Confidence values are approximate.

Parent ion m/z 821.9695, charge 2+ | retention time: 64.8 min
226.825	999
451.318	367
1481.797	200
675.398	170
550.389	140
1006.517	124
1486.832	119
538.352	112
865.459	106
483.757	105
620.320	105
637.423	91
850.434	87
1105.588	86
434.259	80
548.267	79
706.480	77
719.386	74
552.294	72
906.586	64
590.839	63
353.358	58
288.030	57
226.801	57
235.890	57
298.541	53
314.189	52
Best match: [TMTpro]-EADVMGVVSK[TMTpro]
Probability correct: 99%
PTMs: a TMTpro tag on the N-terminus and a TMTpro tag on K10 | Calculated mass: 1641.9257 Da | Mass error: -0.8 ppm | Bond coverage: 7 of 9 | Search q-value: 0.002 | Source protein: Co-chaperonin GroES (groES, Q6MI28) | Organism: Bdellovibrio bacteriovorus | Measured neutral mass: 1641.924 Da | Order not shown by the fragments: A2-D3, G6-V7
Peaks accounted for: b1 = 434.259, y1 = 451.318, y2 = 538.352, b3 = 620.320, y3 = 637.423, b4 = 719.386, b5 = 850.434, b7 = 1006.517, b8 = 1105.588

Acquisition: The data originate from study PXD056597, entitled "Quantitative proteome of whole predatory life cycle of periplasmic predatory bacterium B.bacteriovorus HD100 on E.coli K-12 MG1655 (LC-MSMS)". Organism(s): Bdellovibrio bacteriovorus HD100. The study measures the proteome of the predatory bacterium Bdellovibrio bacteriovorus HD100 across its whole predatory life cycle on Escherichia coli K-12 MG1655 prey, sampling from 15 min to 7 h after mixing, plus attack-phase predator and prey-only controls. Each biological replicate (five in total) was TMTpro 18-plex labelled with a pooled reference, then fractionated at high pH before LC-MS/MS. Experimental condition: strain: HD100 and K-12 MG1655; material: cell pellet; genotype: wild type; medium: Ca/HEPES buffer. Proteins were cut into peptides with trypsin. Measured on Orbitrap Fusion Lumos.